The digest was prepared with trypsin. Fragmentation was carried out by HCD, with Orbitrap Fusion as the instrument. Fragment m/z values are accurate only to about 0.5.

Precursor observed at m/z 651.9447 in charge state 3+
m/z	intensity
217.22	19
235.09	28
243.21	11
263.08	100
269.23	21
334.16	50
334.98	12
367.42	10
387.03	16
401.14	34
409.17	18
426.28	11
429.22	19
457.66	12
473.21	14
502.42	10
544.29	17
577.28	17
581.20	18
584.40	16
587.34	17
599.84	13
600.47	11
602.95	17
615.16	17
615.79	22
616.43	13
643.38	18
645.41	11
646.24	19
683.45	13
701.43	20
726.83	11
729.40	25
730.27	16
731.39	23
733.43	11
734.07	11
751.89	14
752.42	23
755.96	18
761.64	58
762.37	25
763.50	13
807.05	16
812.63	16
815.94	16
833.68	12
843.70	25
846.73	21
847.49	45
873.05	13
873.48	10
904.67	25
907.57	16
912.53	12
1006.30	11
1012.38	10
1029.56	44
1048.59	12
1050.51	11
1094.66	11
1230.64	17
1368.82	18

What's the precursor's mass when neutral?
With 1.00728 as the proton mass, (m/z − 1.00728) × 3 = 1952.812 Da.

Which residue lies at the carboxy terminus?
H = histidine.

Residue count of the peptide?
Residues: 17.

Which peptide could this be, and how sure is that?
FDAVAGYHWFDGDGM(ox)IH [98%]

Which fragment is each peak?
269.23,y2+
473.21,y4+
645.41,y6+
907.57,y8+
1230.64,y10+
615.79,y10++
761.64,y13++
846.73,y15++
263.08,b2+
334.16,b3+
843.70,b15++
1029.56,b9-H2O+
235.09,a2+